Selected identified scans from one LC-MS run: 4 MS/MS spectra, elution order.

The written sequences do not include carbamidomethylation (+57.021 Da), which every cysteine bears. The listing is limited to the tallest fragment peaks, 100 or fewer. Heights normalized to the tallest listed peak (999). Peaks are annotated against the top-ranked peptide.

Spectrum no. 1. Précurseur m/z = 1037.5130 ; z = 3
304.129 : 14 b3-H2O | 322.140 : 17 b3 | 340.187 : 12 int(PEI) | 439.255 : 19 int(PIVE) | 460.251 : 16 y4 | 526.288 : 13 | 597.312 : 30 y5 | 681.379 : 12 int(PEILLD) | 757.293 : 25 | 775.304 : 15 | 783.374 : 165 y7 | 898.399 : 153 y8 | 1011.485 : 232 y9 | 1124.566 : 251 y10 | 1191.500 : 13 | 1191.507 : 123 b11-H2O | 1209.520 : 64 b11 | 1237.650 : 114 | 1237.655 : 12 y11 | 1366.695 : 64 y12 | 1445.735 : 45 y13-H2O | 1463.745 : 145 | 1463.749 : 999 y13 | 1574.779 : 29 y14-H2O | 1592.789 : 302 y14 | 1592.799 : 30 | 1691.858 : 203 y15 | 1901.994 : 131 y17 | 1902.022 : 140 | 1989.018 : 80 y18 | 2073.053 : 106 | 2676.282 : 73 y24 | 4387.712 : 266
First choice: YASICQDNGLSPIVEPEILLDGEHGIDR, 0.99
Modified residues: only the fixed ones | Precursor error: +4.7 ppm | Intensity explained: 78% | Species: Physcomitrium patens | Observed mass: 3109.517 Da

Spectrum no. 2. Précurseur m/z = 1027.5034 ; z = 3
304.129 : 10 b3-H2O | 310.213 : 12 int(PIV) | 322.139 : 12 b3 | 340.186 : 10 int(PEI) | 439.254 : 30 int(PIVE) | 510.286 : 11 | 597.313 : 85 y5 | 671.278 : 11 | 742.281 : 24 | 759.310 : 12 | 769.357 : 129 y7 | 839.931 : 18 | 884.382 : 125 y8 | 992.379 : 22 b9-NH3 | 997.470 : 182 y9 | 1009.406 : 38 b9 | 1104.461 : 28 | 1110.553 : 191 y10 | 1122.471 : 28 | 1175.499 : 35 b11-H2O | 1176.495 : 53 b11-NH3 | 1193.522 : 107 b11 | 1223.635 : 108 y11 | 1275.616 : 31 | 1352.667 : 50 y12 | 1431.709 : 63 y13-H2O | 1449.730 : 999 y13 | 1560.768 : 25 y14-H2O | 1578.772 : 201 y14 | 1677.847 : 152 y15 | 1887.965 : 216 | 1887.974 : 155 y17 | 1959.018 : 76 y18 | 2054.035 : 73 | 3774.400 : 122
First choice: YASICQDNGLAPIVEPEILLDGDHGIDR, 0.99
Modified residues: only the fixed ones | Precursor error: -1.2 ppm | Intensity explained: 83% | Species: Physcomitrium patens | Observed mass: 3079.488 Da

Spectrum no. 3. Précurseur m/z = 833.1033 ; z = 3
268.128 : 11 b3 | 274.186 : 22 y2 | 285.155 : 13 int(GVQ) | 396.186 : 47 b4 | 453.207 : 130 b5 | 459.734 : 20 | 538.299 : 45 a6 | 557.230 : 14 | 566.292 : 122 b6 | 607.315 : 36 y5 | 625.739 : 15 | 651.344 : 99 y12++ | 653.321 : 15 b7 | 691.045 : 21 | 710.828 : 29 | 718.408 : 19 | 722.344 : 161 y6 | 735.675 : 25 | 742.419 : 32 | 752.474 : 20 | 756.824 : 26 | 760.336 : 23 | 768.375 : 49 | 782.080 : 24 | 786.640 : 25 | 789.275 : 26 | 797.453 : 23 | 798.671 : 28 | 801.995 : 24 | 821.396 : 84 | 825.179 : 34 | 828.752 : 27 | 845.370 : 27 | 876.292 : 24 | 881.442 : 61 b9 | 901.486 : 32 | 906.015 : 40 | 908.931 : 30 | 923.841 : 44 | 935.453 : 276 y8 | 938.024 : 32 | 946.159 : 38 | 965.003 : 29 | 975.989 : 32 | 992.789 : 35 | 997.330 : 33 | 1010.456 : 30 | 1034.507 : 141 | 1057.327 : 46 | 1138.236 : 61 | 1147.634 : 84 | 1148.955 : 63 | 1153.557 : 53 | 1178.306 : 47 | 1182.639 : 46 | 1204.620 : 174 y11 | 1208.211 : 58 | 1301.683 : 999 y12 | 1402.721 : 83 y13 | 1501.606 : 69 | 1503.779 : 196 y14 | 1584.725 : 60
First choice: (pyro)-QGVQGISDIITTPGLVNVDFADVR, 0.99
Modified residues: cyclisation to pyroglutamate on the N-terminus | Precursor error: +0.8 ppm | Intensity explained: 59% | Observed mass: 2496.288 Da

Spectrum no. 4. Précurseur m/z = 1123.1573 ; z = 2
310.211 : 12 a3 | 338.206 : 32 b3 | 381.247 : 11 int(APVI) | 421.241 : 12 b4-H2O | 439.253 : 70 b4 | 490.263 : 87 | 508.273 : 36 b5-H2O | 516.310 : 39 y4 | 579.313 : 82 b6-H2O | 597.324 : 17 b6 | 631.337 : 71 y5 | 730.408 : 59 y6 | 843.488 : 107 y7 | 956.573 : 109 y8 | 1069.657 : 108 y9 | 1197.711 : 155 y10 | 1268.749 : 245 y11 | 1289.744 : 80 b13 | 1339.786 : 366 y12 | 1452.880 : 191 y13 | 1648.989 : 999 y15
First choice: (pyro)-QIITSAPVIAAQLLLVDEVIR, 0.99
Modified residues: cyclisation to pyroglutamate on the N-terminus | Precursor error: -4.1 ppm | Intensity explained: 97% | Species: Physcomitrium patens | Observed mass: 2244.300 Da

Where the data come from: Sample species: Physcomitrium patens. Protease for the digest: trypsin. Instrument for these spectra: LTQ Orbitrap Velos.